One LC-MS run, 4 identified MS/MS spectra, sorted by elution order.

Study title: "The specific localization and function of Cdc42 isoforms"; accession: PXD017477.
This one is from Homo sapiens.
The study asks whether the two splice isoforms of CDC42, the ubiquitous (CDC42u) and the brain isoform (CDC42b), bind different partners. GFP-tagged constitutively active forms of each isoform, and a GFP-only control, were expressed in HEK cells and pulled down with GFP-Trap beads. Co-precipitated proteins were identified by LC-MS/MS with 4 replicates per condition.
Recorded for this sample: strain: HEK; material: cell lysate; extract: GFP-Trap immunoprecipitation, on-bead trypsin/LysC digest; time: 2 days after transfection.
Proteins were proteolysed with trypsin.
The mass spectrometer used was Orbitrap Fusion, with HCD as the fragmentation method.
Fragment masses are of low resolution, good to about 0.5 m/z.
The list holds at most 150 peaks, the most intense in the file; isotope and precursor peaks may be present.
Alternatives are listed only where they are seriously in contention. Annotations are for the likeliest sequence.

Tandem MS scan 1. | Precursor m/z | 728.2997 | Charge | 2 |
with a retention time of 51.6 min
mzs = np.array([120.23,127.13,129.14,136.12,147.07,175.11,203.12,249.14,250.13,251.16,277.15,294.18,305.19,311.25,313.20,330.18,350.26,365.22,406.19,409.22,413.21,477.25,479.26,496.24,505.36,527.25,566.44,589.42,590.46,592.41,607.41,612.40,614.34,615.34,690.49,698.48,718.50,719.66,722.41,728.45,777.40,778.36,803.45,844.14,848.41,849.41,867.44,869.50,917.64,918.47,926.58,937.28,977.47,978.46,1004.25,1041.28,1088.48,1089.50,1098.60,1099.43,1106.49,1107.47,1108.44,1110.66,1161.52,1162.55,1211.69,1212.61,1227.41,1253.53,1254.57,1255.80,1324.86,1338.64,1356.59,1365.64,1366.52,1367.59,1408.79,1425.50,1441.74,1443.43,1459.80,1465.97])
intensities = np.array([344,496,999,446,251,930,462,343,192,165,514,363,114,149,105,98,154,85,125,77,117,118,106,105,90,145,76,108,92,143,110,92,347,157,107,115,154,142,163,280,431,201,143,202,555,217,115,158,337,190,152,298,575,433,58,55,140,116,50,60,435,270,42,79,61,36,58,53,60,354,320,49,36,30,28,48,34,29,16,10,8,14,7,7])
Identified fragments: y1 = 147.07, y2 = 250.13, y3 = 413.21, y4 = 527.25, y5 = 614.34, y6 = 777.40, y7 = 848.41, y8 = 977.47, y9 = 1106.49, y10 = 1253.53, b2 = 203.12, b3 = 350.26, b4 = 479.26, y1-18 = 129.14, y9-18 = 1088.48, a2 = 175.11, Imm-F = 120.23, Imm-Y = 136.12, y5 M+1 = 615.34, y6 M+1 = 778.36, y7 M+1 = 849.41, y8 M+1 = 978.46, y9 M+1 = 1107.47, y10 M+1 = 1254.57
Best candidate: AMFEEAYSNYCK - good, 90%
Precursor neutral mass: 1454.585 Da

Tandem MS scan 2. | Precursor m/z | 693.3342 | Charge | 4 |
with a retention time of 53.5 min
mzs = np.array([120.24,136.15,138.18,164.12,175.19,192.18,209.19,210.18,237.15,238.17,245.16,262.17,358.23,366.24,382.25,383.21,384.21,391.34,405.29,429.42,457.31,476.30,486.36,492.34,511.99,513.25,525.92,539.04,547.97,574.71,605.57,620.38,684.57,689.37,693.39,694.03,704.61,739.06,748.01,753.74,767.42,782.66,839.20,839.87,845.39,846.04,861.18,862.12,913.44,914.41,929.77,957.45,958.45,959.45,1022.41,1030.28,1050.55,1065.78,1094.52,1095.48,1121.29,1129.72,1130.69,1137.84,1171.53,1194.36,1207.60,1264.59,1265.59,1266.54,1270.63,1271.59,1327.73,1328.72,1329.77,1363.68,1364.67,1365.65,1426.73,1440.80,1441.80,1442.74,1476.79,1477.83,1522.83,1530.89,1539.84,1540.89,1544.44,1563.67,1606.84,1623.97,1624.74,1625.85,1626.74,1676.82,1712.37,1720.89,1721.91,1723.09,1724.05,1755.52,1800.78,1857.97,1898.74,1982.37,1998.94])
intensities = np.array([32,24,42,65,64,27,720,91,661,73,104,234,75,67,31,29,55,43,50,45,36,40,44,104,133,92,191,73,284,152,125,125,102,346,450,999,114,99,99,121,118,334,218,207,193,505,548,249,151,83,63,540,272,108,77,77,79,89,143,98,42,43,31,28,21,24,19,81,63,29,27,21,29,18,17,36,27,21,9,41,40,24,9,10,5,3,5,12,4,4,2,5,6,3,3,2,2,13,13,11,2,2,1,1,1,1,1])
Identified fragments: y1 = 175.19, y2 = 262.17, y3 = 391.34, y4 = 492.34, y5 = 620.38, y6 = 767.42, y8 = 957.45, y9 = 1094.52, y9^2 = 547.97, y10 = 1207.60, y11 = 1264.59, y12 = 1363.68, y13 = 1476.79, y13^2 = 739.06, y15 = 1720.89, y15^2 = 861.18, y16 = 1857.97, y16^2 = 929.77, y18^2 = 1030.28, y19^2 = 1065.78, y20^2 = 1129.72, y21^2 = 1194.36, y22^3 = 845.39, b2 = 237.15, b3 = 384.21, b4 = 513.25, b8 = 913.44, b8^2 = 457.31, b9 = 1050.55, b9^2 = 525.92, b12^2 = 704.61, b14^2 = 782.66, b15 = 1676.82, b15^2 = 839.20, b16^3 = 605.57, y2-17 = 245.16, b3-18 = 366.24, a2 = 209.19, y15^3 or b10^2 = 574.71, y20^3 or b13^2 = 753.74, Imm-F = 120.24, b8 M+1 = 914.41, y8 M+1 = 958.45, y9 M+1 = 1095.48, y11 M+1 = 1265.59, y12 M+1 = 1364.67, y15 M+1 = 1721.91
Best candidate: HVFEQASNHPFLVGLHSCFQTESR - good, 90%
Precursor neutral mass: 2769.308 Da

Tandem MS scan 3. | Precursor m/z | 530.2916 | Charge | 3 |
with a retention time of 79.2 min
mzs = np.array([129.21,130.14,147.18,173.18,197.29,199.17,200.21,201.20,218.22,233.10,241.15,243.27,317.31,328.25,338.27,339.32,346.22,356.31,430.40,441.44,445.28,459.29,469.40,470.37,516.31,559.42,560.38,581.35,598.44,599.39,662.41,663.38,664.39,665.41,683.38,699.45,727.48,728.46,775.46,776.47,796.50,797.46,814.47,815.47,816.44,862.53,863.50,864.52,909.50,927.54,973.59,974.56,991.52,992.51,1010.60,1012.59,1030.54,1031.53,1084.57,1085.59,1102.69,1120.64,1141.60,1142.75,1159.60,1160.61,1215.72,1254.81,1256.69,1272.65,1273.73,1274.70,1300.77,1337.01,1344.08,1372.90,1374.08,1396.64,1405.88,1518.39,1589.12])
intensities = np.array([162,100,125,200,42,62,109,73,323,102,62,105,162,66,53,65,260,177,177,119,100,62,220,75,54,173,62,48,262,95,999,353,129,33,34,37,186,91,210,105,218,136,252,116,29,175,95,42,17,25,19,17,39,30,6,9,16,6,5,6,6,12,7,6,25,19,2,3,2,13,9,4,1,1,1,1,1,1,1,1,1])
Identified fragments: y1 = 147.18, y2 = 218.22, y3 = 317.31, y4 = 430.40, y5 = 559.42, y6 = 662.41, y7 = 775.46, y8 = 862.53, y9 = 991.52, y10 = 1120.64, b2 = 243.27, b3 = 356.31, b4 = 469.40, b5 = 598.44, b6 = 727.48, b7 = 814.47, b8 = 927.54, b10 = 1159.60, y1-18 = 129.21, y2-18 = 200.21, b3-18 = 338.27, b3-17 = 339.32, b5-17 = 581.35, b7-18 = 796.50, a3 = 328.25, a4 = 441.44, a6 = 699.45, b4 M+1 = 470.37, y5 M+1 = 560.38, b5 M+1 = 599.39, y6 M+1 = 663.38, b6 M+1 = 728.46, y7 M+1 = 776.47, b7-18 M+1 = 797.46, b7 M+1 = 815.47, y8 M+1 = 863.50, y9 M+1 = 992.51, b10 M+1 = 1160.61
Best candidate: KNILEESLCELVAK - good, 90%
Precursor neutral mass: 1587.853 Da

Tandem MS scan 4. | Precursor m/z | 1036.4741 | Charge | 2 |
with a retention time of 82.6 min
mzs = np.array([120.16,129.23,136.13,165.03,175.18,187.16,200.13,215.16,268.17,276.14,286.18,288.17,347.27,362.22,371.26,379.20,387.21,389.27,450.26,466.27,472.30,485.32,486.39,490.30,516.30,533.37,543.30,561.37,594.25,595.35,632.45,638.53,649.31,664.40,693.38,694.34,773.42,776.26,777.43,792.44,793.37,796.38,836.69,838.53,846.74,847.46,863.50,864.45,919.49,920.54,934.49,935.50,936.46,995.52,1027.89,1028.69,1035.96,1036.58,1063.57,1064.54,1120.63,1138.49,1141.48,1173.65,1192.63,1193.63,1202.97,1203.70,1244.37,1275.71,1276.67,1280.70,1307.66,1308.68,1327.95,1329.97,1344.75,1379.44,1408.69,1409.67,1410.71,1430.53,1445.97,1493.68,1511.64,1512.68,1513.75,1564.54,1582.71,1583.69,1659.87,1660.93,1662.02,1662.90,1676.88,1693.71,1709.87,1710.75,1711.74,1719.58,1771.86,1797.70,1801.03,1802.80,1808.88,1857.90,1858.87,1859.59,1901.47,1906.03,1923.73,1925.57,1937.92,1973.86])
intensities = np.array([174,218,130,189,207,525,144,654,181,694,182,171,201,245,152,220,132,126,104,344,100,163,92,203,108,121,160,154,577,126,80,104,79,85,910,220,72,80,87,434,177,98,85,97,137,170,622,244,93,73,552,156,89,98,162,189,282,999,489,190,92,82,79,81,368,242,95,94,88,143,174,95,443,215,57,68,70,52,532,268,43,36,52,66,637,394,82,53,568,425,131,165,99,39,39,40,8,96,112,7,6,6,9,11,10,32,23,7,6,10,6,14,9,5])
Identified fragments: y1 = 175.18, y2 = 276.14, y3 = 379.20, y4 = 466.27, y5 = 594.25, y6 = 693.38, y7 = 792.44, y8 = 863.50, y9 = 934.49, y10 = 1063.57, y11 = 1192.63, y12 = 1307.66, y13 = 1408.69, y14 = 1511.64, y15 = 1582.71, y16 = 1710.75, y17 = 1857.90, b2 = 215.16, b3 = 362.22, b4 = 490.30, b5 = 561.37, b6 = 664.40, b10 = 1138.49, b12 = 1280.70, b13 = 1379.44, y14-18 = 1493.68, b4-18 = 472.30, b5-18 = 543.30, b16-17 = 1676.88, a2 = 187.16, a5 = 533.37, Imm-F = 120.16, y5 M+1 = 595.35, y6 M+1 = 694.34, y7 M+1 = 793.37, y8 M+1 = 864.45, y9 M+1 = 935.50, y10 M+1 = 1064.54, y11 M+1 = 1193.63, y12 M+1 = 1308.68, y13 M+1 = 1409.67, y14 M+1 = 1512.68, y15 M+1 = 1583.69, y16 M+1 = 1711.74, y17 M+1 = 1858.87
Best candidate: TLFQACTDEEAAVVQSCTR - good, 90%
Precursor neutral mass: 2070.934 Da